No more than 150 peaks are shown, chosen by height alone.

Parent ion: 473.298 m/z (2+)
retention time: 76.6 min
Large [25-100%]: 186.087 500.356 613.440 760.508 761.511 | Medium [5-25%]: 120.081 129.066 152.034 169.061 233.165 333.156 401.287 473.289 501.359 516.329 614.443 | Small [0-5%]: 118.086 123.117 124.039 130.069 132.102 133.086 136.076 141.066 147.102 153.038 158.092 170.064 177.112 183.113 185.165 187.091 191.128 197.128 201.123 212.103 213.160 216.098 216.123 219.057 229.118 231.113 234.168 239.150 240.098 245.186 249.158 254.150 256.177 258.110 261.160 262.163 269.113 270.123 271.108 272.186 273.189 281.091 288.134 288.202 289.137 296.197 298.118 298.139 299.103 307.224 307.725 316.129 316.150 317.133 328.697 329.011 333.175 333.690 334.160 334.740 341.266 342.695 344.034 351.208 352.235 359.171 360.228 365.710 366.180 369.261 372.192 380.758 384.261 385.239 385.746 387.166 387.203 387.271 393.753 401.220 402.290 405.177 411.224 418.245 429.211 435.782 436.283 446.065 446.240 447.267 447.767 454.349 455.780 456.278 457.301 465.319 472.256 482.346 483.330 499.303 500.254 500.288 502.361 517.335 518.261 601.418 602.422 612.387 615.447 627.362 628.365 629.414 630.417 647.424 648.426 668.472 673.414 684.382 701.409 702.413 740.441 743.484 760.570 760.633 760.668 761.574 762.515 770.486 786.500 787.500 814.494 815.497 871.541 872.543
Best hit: GQFLVRII
Reliability: near certain, 99%
Runners-up: -
Intensity explained: 70%
Bond coverage: 6 of 7
Residues whose order the peaks leave open: G1-Q2
Interpreted peaks: 132.102: y1 +I; 245.186: y2 +I; 401.287: y3 +R; 500.356: y4 +V; 613.440: y5 +L; 307.224: y5^2; 760.508: y6 +F; 380.758: y6^2; 186.087: b2 +GQ; 333.156: b3 +F; 446.240: b4 +L; 701.409: b6 +VR; 351.208: b6^2; 814.494: b7 +I; 384.261: y3-NH3; 482.346: y4-H2O; 483.330: y4-NH3; 743.484: y6-NH3; 871.541: y7-NH3; 169.061: b2-NH3; 316.129: b3-NH3; 429.211: b4-NH3; 684.382: b6-NH3; 342.695: b6-NH3^2; 158.092: a2; 418.245: a4; 673.414: a6; 786.500: a7; 185.165: int. LV-CO; 213.160: int. LV; 233.165: int. FL-CO; 256.177: int. VR; 261.160: int. FL; 360.228: int. FLV; 369.261: int. LVR; 516.329: int. FLVR; 120.081: imm F; 170.064: b2-NH3 iso1; 187.091: b2 iso1; 234.168: int. FL-CO iso1; 262.163: int. FL iso1; 307.725: y5^2 iso1; 317.133: b3-NH3 iso1; 334.160: b3 iso1; 402.290: y3 iso1; 501.359: y4 iso1; 502.361: y4 iso2; 517.335: int. FLVR iso1; 614.443: y5 iso1; 615.447: y5 iso2; 702.413: b6 iso1; 787.500: a7 iso1; 815.497: b7 iso1; 872.543: y7-NH3 iso1

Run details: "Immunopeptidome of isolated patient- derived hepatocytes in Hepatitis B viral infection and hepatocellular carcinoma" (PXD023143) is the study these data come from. The sample under study is from Homo sapiens. Sample conditions: extract: HLA-I bound peptides (immunoprecipitation). Enzyme field: none; sample not digested. The spectra come from Orbitrap Fusion Lumos, and fragmentation was by HCD.